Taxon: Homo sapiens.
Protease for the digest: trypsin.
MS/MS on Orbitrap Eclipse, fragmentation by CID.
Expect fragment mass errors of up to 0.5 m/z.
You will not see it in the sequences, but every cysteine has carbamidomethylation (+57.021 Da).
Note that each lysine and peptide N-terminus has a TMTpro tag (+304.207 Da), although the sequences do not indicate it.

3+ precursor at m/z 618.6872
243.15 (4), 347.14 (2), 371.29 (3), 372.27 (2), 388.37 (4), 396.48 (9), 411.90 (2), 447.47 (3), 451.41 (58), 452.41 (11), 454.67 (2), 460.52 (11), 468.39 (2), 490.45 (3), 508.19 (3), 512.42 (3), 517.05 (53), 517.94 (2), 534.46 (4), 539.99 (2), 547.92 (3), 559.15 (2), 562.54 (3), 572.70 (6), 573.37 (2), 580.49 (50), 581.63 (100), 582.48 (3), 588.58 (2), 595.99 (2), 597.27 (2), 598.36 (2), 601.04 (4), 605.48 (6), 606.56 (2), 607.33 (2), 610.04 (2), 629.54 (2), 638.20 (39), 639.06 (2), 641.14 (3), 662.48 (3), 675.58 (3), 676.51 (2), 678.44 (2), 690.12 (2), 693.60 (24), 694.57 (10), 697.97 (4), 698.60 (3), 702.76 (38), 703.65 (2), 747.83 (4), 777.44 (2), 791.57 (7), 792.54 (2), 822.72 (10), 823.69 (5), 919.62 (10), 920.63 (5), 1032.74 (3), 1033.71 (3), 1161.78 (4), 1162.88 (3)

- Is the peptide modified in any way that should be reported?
  Negative.

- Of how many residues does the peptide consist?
  Peptide length = 12 residues.

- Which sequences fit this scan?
  AASAGEQLELEK - 0.99

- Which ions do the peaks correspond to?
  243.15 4 unknown
347.14 2 unknown
371.29 3 unknown
372.27 2 unknown
388.37 4 unknown
396.48 9 b6++
411.90 2 unknown
447.47 3 b2+
451.41 58 y1+
452.41 11 y1+ isotope
454.67 2 unknown
460.52 11 b7++
468.39 2 y5++
490.45 3 unknown
508.19 3 unknown
512.42 3 unknown
517.05 53 b8++
517.94 2 unknown
534.46 4 b3+
539.99 2 unknown
547.92 3 unknown
559.15 2 unknown
562.54 3 y2-H2O+
572.70 6 unknown
573.37 2 unknown
580.49 50 y2+
581.63 100 b9++
582.48 3 unknown
588.58 2 unknown
595.99 2 unknown
597.27 2 unknown
598.36 2 unknown
601.04 4 unknown
605.48 6 b4+
606.56 2 b4+ isotope
607.33 2 unknown
610.04 2 unknown
629.54 2 unknown
638.20 39 b10++
639.06 2 unknown
641.14 3 unknown
662.48 3 b5+
675.58 3 y3-H2O+
676.51 2 unknown
678.44 2 unknown
690.12 2 unknown
693.60 24 y3+
694.57 10 y3+ isotope
697.97 4 unknown
698.60 3 unknown
702.76 38 b11++
703.65 2 unknown
747.83 4 unknown
777.44 2 unknown
791.57 7 b6+
792.54 2 b6+ isotope
822.72 10 y4+
823.69 5 y4+ isotope
919.62 10 b7+
920.63 5 b7+ isotope
1032.74 3 b8+
1033.71 3 b8+ isotope
1161.78 4 b9+
1162.88 3 b9+ isotope

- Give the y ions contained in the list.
  y1, y2, y3, y4 and y5.